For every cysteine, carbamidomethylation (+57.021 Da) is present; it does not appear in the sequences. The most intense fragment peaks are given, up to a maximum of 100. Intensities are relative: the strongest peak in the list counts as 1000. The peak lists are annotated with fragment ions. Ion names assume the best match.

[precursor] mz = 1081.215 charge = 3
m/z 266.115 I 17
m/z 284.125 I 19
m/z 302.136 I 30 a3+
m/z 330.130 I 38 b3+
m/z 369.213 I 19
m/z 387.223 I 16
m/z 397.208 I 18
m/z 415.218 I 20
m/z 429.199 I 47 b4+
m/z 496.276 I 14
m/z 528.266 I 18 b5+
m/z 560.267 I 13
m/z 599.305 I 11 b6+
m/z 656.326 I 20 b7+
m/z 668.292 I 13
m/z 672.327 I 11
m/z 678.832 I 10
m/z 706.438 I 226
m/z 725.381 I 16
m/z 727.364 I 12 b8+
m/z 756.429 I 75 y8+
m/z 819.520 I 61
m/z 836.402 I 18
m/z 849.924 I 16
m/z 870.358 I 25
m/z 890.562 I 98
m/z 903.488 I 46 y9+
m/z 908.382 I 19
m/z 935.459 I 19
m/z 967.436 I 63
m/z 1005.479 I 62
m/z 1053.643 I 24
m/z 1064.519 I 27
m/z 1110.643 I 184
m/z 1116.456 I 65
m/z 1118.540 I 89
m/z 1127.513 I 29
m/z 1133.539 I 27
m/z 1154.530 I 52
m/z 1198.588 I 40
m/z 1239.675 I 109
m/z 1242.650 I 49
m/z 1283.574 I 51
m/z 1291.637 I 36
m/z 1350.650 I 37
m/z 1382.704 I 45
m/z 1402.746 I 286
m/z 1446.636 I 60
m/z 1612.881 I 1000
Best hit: [+27.9949]-ETAVVAGAAAHPGAEACNAHIQALFPALGAEAK (unlikely)
Precursor neutral mass: 3240.623 Da

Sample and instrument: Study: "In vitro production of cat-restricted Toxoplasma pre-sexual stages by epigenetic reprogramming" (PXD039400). The study covers Homo sapiens and Toxoplasma gondii RH. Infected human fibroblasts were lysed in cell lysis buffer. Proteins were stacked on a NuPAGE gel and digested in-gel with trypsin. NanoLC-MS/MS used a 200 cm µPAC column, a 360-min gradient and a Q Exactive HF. Experimental condition: strain: RH AP2XII-1 mAID / AP2XI-2 mAID; material: infected human foreskin fibroblast cells; genotype: AP2XII-1 and AP2XI-2 conditional double knockdown (auxin-inducible degron); treatment: indole-3-acetic acid (AP2 depletion); time: 48 h; medium: DMEM with 10% fetal bovine serum. Protease used: trypsin. MS instrument: Q Exactive HF.